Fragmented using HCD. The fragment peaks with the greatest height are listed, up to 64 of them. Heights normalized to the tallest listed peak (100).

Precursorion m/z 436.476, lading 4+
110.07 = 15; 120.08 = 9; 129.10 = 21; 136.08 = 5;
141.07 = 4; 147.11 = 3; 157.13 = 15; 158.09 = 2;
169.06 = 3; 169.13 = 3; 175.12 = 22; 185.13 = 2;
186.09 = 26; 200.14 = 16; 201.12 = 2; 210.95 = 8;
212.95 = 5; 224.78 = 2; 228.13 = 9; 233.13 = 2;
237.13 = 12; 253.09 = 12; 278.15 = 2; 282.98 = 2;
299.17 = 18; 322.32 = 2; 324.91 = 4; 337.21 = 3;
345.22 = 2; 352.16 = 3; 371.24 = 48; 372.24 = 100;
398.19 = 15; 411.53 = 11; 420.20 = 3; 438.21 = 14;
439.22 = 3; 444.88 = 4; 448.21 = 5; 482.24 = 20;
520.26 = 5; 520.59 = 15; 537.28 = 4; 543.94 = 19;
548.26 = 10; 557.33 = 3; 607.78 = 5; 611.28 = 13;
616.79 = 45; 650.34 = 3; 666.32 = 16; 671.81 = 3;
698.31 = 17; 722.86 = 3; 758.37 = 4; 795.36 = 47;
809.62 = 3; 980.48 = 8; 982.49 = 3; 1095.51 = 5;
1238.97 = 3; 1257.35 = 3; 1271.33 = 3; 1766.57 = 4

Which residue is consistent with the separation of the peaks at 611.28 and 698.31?
Delta = 87.03; match: serine (S) (residue mass 87.03).

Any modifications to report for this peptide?
No reportable modification.

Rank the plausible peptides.
IANIVHDGKPSEGSYR, very strong, 99%

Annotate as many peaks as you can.
175.12 y1 +R; 482.24 y4 +GSY; 611.28 y5 +E; 698.31 y6 +S; 795.36 y7 +P; 398.19 y7^2; 980.48 y9 +GK; 1095.51 y10 +D; 548.26 y10^2; 616.79 y11^2 +H; 411.53 y11^3; 666.32 y12^2 +V; 722.86 y13^2 +I; 520.26 y14^3 +N; 543.94 y15^3 +A; 185.13 b2 +IA; 299.17 b3 +N; 158.09 y1-NH3; 607.78 y11-H2O^2; 157.13 a2; 186.09 internal AN; 200.14 internal NI-CO; 228.13 internal NI; 237.13 internal VH; 253.09 internal HD; 352.16 internal VHD; 438.21 internal HDGK; 110.07 imm. H; 136.08 imm. Y

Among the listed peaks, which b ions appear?
b2 and b3.